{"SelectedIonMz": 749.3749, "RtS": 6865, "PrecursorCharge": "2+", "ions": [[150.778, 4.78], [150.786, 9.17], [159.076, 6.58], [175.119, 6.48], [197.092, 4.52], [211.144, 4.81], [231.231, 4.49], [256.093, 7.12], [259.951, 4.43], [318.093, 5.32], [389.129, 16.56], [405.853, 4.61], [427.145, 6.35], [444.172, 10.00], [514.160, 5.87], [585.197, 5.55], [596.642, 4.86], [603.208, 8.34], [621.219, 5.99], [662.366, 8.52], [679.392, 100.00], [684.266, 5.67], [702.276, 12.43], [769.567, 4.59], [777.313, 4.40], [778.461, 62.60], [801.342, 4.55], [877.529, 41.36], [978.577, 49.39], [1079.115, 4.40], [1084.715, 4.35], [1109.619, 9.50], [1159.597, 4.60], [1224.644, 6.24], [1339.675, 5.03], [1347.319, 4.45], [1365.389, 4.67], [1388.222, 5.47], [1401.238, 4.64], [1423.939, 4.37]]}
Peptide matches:
1) ASDDMTVVPLFFR, confident
Calculated mass: 1496.7334 Da; Order not shown by the fragments: A1-S2, P9-F12
Peaks accounted for: 159.076 is b2 | 175.119 is y1 | 211.144 is int(PL) | 256.093 is b3-H2O | 318.093 is int(SDD) | 389.129 is b4 | 603.208 is b6-H2O | 621.219 is b6 | 662.366 is y5-NH3 | 679.392 is y5 | 702.276 is b7-H2O | 778.461 is y6 | 801.342 is b8-H2O | 877.529 is y7 | 978.577 is y8 | 1109.619 is y9 | 1224.644 is y10 | 1339.675 is y11

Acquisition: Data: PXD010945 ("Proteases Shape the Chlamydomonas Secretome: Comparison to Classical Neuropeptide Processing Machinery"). The sample under study is from Chlamydomonas reinhardtii. Sample details: material: soluble secretome of mating gametes; extract: SDS-PAGE gel slice, tryptic digest. Proteins were cut into peptides with trypsin. Instrument = Orbitrap Fusion.